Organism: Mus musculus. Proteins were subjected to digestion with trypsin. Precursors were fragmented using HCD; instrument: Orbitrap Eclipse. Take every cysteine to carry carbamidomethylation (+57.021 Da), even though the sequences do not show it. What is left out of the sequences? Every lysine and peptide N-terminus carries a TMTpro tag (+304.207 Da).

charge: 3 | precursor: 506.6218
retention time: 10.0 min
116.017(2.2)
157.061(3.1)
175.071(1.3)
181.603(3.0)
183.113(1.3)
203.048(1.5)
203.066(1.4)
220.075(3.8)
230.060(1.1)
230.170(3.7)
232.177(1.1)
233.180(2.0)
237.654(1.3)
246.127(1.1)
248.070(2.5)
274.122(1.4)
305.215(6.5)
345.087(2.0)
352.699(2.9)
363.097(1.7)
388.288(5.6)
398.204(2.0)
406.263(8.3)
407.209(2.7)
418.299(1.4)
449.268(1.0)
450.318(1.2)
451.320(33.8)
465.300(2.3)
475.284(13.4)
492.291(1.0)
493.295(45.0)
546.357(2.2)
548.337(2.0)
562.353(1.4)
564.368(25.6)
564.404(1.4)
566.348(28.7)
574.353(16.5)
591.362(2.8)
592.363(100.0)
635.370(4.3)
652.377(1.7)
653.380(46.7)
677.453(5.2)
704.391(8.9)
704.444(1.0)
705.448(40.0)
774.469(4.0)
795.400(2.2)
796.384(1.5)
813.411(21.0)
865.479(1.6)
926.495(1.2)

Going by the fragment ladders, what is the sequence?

The 3+ precursor ion, m/z 506.6218, has neutral mass 1516.844 Da.

y-ion series, C-terminus onward, starting at 19.018 (water plus a proton):
y1 451.320: +432.302 = K(+304.21)
y2 566.348: +115.028 = D
y3 653.380: +87.032 = S
y4 813.411: +160.031 = C(+57.02)
y5 926.495: +113.084 = L/I
From the final y ion to the full peptide (MH+): 591.36 = maybe M + R, after taking off the terminal +304.21; order not shown

Start at 1.007 (a proton) and follow the b series from the N-terminus:
b1 406.263: +405.256 = T with the terminal +304.21
b2 493.295: +87.032 = S
b3 592.363: +99.068 = V
b4 705.448: +113.085 = L/I
b5 865.479: +160.031 = C(+57.02)
Final b -> MH+ less water: 634.36 = an unresolved gap

For the matched peptide, TSVICSDK, the calculated mass is 1516.842 Da. The mass differences alone cannot distinguish L from I.

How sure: 99%
Peak assignments: 175.071 (internal SD-CO), 203.066 (internal SD), 220.075 (internal CS-CO), 230.060 (internal CS-H2O), 246.127 (internal IC-CO), 248.070 (internal CS), 274.122 (internal IC), 305.215 (whole tag), 345.087 (internal CSD-H2O), 363.097 (internal CSD), 398.204 (y4-H2O(2+)), 406.263 (b1), 407.209 (y4(2+)), 451.320 (y1), 465.300 (a2), 475.284 (b2-H2O), 493.295 (b2), 548.337 (y2-H2O), 564.368 (a3), 566.348 (y2), 574.353 (b3-H2O), 592.363 (b3), 635.370 (y3-H2O), 653.380 (y3), 677.453 (a4), 705.448 (b4), 795.400 (y4-H2O), 796.384 (y4-NH3), 813.411 (y4), 865.479 (b5), 926.495 (y5)